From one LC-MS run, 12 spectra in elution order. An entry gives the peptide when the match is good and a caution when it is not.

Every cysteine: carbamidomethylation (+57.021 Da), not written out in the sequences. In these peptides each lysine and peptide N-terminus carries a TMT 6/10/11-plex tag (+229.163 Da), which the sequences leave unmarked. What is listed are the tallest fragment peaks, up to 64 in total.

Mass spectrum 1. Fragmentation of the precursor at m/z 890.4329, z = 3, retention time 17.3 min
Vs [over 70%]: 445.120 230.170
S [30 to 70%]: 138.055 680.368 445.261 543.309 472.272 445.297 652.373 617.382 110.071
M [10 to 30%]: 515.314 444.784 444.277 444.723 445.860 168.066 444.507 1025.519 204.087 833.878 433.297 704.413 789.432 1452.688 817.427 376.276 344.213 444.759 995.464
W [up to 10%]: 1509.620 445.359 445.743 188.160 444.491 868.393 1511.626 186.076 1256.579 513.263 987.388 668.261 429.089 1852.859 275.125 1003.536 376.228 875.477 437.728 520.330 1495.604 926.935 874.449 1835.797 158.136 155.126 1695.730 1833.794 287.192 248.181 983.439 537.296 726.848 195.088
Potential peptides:
  GGQAHHGTQNPSQDQGNSPSGK with a sodium ion in place of a proton (+21.982 Da) (unlocalised) 0.90
Neutral mass: 2668.277 Da
Peak annotations:
376.276  y1
433.297  y2
520.330  y3
617.382  y4
704.413  y5
875.477  y7
1003.536  y8
1452.688  y12
726.848  y12++
1852.859  y16
926.935  y16++
995.464  y17++
287.192  b1
344.213  b2
472.272  b3
543.309  b4
680.368  b5
817.427  b6
874.449  b7
437.728  b7++
833.878  b14++
983.439  b17++
444.277  a3
515.314  a4
652.373  a5
789.432  a6
110.071  H immonium
230.170  whole tag

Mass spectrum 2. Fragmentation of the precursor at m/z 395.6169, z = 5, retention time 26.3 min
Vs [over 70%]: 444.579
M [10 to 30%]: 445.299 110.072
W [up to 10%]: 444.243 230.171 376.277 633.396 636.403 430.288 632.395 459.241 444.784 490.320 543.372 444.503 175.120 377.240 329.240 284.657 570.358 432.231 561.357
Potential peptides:
  VTIHSQDQEHGHK 0.80
Neutral mass: 1973.048 Da
Peak annotations:
376.277  y1
570.358  y3
329.240  b1
430.288  b2
543.372  b3
110.072  H immonium
230.171  whole tag

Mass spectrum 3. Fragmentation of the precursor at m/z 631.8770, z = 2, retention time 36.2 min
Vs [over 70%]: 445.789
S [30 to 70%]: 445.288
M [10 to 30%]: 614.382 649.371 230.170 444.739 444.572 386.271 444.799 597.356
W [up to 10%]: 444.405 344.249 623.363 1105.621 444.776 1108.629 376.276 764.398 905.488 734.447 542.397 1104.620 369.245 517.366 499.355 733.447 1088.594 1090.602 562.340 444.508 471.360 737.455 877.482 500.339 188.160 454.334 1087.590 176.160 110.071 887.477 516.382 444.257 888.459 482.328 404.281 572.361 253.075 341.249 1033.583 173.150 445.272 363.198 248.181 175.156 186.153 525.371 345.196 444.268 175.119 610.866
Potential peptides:
  RLN[+0.9840]SGEK 0.99
Theoretical neutral mass: 1261.7396 Da
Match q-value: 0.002
Neutral mass: 1261.739 Da
Peak annotations:
376.276  y1
562.340  y3
649.371  y4
764.398  y5
877.482  y6
386.271  b1
499.355  b2
614.382  b3
887.477  b6
482.328  b2-NH3
597.356  b3-NH3
471.360  a2
623.363  prec-NH3++
230.170  whole tag

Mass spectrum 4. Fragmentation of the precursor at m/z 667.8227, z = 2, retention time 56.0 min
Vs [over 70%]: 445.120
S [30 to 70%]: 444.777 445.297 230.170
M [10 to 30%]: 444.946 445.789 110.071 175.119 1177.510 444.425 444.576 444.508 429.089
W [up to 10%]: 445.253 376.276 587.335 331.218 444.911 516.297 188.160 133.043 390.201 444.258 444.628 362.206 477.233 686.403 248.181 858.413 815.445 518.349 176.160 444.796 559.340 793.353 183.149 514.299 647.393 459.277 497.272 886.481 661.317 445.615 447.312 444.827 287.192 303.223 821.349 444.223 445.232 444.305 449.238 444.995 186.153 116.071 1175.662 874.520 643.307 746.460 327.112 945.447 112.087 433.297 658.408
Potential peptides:
  CSPSCPLER 0.75
Neutral mass: 1333.631 Da
Peak annotations:
175.119  y1
514.299  y4
858.413  y7
945.447  y8
390.201  b1
477.233  b2
661.317  b4
821.349  b5
497.272  y4-NH3
643.307  b4-H2O
362.206  a1
449.238  a2
793.353  a5
112.087  R-NH3 immonium
133.043  C(cam) immonium
230.170  whole tag

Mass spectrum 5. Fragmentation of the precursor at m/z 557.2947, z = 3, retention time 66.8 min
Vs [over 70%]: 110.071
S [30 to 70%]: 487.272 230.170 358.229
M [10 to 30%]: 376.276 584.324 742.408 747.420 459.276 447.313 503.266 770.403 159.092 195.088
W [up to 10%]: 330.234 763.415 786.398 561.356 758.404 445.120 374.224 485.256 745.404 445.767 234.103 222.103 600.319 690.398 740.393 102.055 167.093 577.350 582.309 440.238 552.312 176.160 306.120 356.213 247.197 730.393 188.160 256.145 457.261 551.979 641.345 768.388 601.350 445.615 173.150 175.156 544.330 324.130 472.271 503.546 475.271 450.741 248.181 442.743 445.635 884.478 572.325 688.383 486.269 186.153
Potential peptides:
  QEPW[+15.9949]HGENAK 0.50
  QEP[+15.9949]WHGENAK 0.20
Same sequence; the site is what is uncertain.
Neutral mass: 1668.862 Da
Peak annotations (top candidate):
376.276  y1
447.313  y2
561.356  y3
690.398  y4
747.420  y5
884.478  y6
442.743  y6++
358.229  b1
487.272  b2
584.324  b3
786.398  b4
544.330  y3-NH3
730.393  y5-NH3
768.388  b4-H2O
330.234  a1
459.276  a2
758.404  a4
167.093  int(HG-CO)
195.088  int(HG)
306.120  int(HGE-H2O)
324.130  int(HGE)
102.055  E immonium
110.071  H immonium
159.092  W immonium
230.170  whole tag

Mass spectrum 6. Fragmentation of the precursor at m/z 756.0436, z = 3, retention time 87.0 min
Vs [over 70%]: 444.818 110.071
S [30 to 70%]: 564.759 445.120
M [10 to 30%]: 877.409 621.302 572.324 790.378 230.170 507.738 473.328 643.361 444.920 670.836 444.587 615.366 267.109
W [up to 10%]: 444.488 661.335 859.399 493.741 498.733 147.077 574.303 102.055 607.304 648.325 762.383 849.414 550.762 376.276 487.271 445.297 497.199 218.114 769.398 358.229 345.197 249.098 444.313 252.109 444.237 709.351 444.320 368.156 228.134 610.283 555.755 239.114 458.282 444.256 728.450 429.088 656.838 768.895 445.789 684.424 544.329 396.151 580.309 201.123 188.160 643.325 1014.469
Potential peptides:
  QESSESHNIVITEHEVAQ 0.99
Theoretical neutral mass: 2265.1076 Da
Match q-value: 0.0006
Neutral mass: 2265.109 Da
Peak annotations:
147.077  y1
218.114  y2
358.229  b1
487.271  b2
574.303  b3
661.335  b4
790.378  b5
877.409  b6
1014.469  b7
507.738  b7++
564.759  b8++
621.302  b9++
670.836  b10++
643.325  b4-H2O
859.399  b6-H2O
498.733  b7-H2O++
555.755  b8-H2O++
768.895  b12-H2O++
762.383  a5
849.414  a6
228.134  int(NI)
239.114  int(EH-CO)
249.098  int(EH-H2O)
252.109  int(HN)
267.109  int(EH)
368.156  int(TEH)
396.151  int(EHE)
497.199  int(TEHE)
102.055  E immonium
110.071  H immonium
230.170  whole tag
769.398  b12-H2O++ M+1

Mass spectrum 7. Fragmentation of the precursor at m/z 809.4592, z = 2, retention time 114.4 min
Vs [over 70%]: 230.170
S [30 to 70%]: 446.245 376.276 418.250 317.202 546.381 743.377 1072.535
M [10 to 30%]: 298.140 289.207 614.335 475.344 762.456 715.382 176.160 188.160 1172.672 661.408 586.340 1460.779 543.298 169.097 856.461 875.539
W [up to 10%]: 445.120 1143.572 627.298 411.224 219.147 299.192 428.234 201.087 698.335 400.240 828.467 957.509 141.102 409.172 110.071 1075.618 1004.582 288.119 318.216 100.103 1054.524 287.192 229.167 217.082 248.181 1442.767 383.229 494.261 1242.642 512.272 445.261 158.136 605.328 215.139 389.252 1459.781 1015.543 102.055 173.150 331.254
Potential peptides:
  SEPAELTDAVK 0.99
Theoretical neutral mass: 1616.9027 Da
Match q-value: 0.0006
Neutral mass: 1616.904 Da
Peak annotations:
376.276  y1
475.344  y2
546.381  y3
661.408  y4
762.456  y5
875.539  y6
1004.582  y7
1075.618  y8
1172.672  y9
317.202  b1
446.245  b2
543.298  b3
614.335  b4
743.377  b5
856.461  b6
957.509  b7
1072.535  b8
1143.572  b9
1242.642  b10
428.234  b2-H2O
1054.524  b8-H2O
289.207  a1
418.250  a2
586.340  a4
715.382  a5
828.467  a6
141.102  int(PA-CO)
169.097  int(PA)
201.087  int(AE)
215.139  int(LT)
217.082  int(TD)
288.119  int(TDA)
298.140  int(EPA)
411.224  int(PAEL)
512.272  int(PAELT)
627.298  int(PAELTD)
102.055  E immonium
230.170  whole tag

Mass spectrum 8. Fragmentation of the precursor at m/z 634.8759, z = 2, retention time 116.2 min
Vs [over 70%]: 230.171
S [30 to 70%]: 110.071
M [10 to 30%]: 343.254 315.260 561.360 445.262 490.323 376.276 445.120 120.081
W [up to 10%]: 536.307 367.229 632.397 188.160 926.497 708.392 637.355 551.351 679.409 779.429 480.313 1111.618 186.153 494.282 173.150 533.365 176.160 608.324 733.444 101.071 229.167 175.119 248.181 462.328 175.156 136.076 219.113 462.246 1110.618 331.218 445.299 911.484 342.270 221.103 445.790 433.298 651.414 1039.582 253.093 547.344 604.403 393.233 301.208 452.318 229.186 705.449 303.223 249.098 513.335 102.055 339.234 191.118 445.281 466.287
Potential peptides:
  IFAATCK 0.99
Theoretical neutral mass: 1267.7364 Da
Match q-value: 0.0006
Neutral mass: 1267.737 Da
Peak annotations:
376.276  y1
536.307  y2
637.355  y3
708.392  y4
779.429  y5
926.497  y6
343.254  b1
490.323  b2
561.360  b3
632.397  b4
733.444  b5
315.260  a1
462.328  a2
533.365  a3
604.403  a4
705.449  a5
120.081  F immonium
230.171  whole tag

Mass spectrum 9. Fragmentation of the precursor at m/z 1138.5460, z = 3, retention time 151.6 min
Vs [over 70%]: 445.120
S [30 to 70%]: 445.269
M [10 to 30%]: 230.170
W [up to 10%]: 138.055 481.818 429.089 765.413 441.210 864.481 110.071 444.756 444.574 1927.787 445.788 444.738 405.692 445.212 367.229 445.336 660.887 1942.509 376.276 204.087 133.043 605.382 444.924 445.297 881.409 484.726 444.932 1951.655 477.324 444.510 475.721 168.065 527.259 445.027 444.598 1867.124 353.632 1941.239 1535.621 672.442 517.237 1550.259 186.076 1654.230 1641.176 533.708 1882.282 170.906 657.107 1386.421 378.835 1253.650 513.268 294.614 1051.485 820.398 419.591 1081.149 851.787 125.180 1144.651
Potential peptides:
  HCPDAASTCSTLWCTGTSGGVLVCQTK selected as M+1 0.90
Theoretical neutral mass: 3411.6085 Da
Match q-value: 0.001
Neutral mass: 3412.616 Da (M+1 peak)
Peak annotations:
376.276  y1
477.324  y2
605.382  y3
765.413  y4
864.481  y5
367.229  b1
527.259  b2
405.692  b5++
881.409  b6
441.210  b6++
484.726  b7++
475.721  b7-H2O++
1051.485  b8-H2O
110.071  H immonium
133.043  C(cam) immonium
230.170  whole tag

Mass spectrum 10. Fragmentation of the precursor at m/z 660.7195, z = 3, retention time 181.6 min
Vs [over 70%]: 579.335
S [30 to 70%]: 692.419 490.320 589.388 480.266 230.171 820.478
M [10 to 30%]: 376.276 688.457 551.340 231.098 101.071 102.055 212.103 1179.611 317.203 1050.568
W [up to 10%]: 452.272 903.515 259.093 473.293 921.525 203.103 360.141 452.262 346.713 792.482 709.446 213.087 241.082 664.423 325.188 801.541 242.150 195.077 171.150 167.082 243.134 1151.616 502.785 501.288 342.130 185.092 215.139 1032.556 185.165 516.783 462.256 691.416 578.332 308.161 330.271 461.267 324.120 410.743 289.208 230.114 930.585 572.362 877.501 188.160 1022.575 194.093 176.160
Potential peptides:
  SYVLQTEELVVNK 0.99
Theoretical neutral mass: 1979.1345 Da
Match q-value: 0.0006
Neutral mass: 1979.137 Da
Peak annotations:
376.276  y1
490.320  y2
589.388  y3
688.457  y4
801.541  y5
930.585  y6
317.203  b1
480.266  b2
579.335  b3
692.419  b4
820.478  b5
921.525  b6
1050.568  b7
1179.611  b8
473.293  y2-NH3
572.362  y3-NH3
462.256  b2-H2O
903.515  b6-H2O
1032.556  b7-H2O
289.208  a1
452.272  a2
551.340  a3
664.423  a4
792.482  a5
1022.575  a7
1151.616  a8
203.103  int(TE-CO)
212.103  int(QT-H2O)
213.087  int(TE-H2O)
215.139  int(EL-CO)
230.114  int(QT)
231.098  int(TE)
241.082  int(EE-H2O)
242.150  int(LQ)
243.134  int(EL)
259.093  int(EE)
342.130  int(TEE-H2O)
360.141  int(TEE)
101.071  Q immonium
102.055  E immonium
230.171  whole tag

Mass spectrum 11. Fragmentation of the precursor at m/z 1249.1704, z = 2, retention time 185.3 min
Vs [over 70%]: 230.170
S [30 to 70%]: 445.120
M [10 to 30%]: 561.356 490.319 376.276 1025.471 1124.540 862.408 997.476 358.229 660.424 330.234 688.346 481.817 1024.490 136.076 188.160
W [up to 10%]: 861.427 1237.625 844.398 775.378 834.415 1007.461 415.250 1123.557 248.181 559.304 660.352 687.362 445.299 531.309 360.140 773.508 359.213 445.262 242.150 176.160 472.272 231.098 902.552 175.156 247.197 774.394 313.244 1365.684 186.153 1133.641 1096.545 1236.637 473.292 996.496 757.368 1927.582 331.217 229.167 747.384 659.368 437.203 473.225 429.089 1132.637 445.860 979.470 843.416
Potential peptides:
  QGGSQSSYVLQTEELVANK selected as M+1 0.80
  QGGSQSSYVLQ[+0.9840]TEELVANK 0.05
Neutral mass: 2496.326 Da (M+1 peak)
Peak annotations (top candidate):
376.276  y1
490.319  y2
561.356  y3
660.424  y4
773.508  y5
902.552  y6
1132.637  y8
358.229  b1
415.250  b2
472.272  b3
559.304  b4
687.362  b5
774.394  b6
861.427  b7
1024.490  b8
1123.557  b9
1236.637  b10
473.292  y2-NH3
757.368  b6-NH3
843.416  b7-H2O
844.398  b7-NH3
1007.461  b8-NH3
330.234  a1
531.309  a4
659.368  a5
996.496  a8
360.140  int(TEE)
437.203  int(SSYV)
473.225  int(TEEL)
136.076  Y immonium
230.170  whole tag
1133.641  y8 M+1

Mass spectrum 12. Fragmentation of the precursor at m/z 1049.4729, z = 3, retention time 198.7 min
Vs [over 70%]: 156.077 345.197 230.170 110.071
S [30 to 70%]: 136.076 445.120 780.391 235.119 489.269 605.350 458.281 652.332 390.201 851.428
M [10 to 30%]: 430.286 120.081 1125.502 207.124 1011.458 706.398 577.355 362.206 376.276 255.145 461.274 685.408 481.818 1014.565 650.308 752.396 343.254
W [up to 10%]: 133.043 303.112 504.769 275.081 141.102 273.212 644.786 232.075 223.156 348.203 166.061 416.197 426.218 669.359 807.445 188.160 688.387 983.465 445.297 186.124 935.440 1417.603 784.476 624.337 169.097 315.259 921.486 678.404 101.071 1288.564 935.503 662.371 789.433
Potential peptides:
  CVYQACNYEETFPHICAALGDYVH 0.90
Theoretical neutral mass: 3145.3935 Da
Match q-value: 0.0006
Neutral mass: 3145.397 Da
Peak annotations:
156.077  y1
255.145  y2
390.201  b1
489.269  b2
652.332  b3
780.391  b4
851.428  b5
1011.458  b6
1125.502  b7
1288.564  b8
1417.603  b9
362.206  a1
461.274  a2
624.337  a3
752.396  a4
983.465  a6
207.124  int(PH-CO)
232.075  int(AC)
235.119  int(PH)
275.081  int(CN)
303.112  int(CAA)
348.203  int(PHI)
416.197  int(ICAA)
650.308  int(PHICAA)
101.071  Q immonium
110.071  H immonium
120.081  F immonium
133.043  C(cam) immonium
136.076  Y immonium
230.170  whole tag

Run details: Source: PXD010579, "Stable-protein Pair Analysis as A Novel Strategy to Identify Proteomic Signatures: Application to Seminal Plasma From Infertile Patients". Organism: Homo sapiens. The study sought seminal plasma proteome signatures of infertile men grouped by semen parameters (normozoospermic, asthenozoospermic, oligozoospermic, azoospermic; 4 each). It used TMT 10-plex quantification in two multiplex pools, each with 8 patient samples plus a pooled internal control, and analysed stable-protein pairs. The single deposited run is one multiplexed pool mixing several patient groups. Cell-free seminal plasma; reduction with TCEP, alkylation with IAA, acetone precipitation, trypsin digestion; TMT 10-plex labelling, C18 clean-up; nano-LC C18 320 min gradient on LTQ-Orbitrap Velos, positive mode, top-50 HCD MS2. Experimental condition: material: seminal plasma. Proteins were proteolysed with trypsin. Peptides were fragmented with HCD and the spectra were recorded on LTQ Orbitrap Velos.